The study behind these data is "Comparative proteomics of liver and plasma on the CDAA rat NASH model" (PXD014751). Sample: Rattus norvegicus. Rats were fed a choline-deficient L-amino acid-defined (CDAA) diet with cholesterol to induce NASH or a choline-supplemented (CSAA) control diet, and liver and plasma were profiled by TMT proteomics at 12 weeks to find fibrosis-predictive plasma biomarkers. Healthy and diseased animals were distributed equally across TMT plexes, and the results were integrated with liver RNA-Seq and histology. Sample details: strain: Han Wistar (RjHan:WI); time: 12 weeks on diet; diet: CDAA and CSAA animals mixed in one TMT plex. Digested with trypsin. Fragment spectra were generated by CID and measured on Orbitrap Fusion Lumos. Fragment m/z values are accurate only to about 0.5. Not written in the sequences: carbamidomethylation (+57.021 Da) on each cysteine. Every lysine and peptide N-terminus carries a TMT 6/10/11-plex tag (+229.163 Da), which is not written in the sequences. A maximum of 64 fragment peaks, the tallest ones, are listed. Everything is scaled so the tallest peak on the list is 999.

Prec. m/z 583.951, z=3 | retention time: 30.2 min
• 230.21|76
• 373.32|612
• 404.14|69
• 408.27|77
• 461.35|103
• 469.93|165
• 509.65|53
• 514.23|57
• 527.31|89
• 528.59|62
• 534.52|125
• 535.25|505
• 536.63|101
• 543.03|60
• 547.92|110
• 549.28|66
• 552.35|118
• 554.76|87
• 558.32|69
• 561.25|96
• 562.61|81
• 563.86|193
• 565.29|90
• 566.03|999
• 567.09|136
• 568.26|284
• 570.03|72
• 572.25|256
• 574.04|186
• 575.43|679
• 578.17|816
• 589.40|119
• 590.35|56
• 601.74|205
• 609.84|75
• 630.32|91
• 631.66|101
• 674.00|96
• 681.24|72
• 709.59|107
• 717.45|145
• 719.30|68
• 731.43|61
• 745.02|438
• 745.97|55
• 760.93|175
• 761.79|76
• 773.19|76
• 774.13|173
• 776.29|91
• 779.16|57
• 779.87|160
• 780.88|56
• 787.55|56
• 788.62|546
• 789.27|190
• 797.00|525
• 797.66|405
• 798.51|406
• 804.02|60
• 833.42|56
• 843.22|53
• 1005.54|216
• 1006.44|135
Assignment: SSSGGGGGGGDRGAAGASR (confident, 99%)
Elemental formula: C63[13C]4H113N26[15N]O28
Explained intensity: 38%
Backbone bonds with an ion: 14 of 18
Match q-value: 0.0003
Residues the ladder does not order: G10-D11, A15-G16
Identified fragments:
373.32	y8^2+
404.14	b2
408.27	b9-18^2+
461.35	y5
514.23	y6-18
572.25	y7-17 or b12-18^2+
578.17	p-18^3+
589.40	y7
590.35	y7 iso1
601.74	y15^2+
609.84	b13^2+
630.32	y16^2+
674.00	y17^2+
709.59	b16^2+
717.45	y18^2+
719.30	b7
745.02	b17^2+
776.29	b8
788.62	b18^2+
833.42	b9
1005.54	b11
1006.44	b11 iso1